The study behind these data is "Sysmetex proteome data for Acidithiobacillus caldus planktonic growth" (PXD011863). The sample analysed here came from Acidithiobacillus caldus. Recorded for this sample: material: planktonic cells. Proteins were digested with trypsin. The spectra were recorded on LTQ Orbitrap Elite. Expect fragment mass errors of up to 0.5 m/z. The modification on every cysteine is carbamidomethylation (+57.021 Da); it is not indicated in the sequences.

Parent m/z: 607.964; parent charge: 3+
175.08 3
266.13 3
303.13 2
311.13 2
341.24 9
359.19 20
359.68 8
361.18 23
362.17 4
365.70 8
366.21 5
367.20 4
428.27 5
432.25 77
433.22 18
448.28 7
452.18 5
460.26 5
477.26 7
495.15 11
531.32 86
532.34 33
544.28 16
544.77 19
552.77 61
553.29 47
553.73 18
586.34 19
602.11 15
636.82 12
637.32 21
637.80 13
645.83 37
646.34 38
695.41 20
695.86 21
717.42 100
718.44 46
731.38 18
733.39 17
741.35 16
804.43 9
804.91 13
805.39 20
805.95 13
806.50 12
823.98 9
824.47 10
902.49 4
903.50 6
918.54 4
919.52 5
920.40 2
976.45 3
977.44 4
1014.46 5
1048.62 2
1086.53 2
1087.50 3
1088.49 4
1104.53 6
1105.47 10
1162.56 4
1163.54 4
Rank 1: no confident match
Measured neutral mass: 1820.870 Da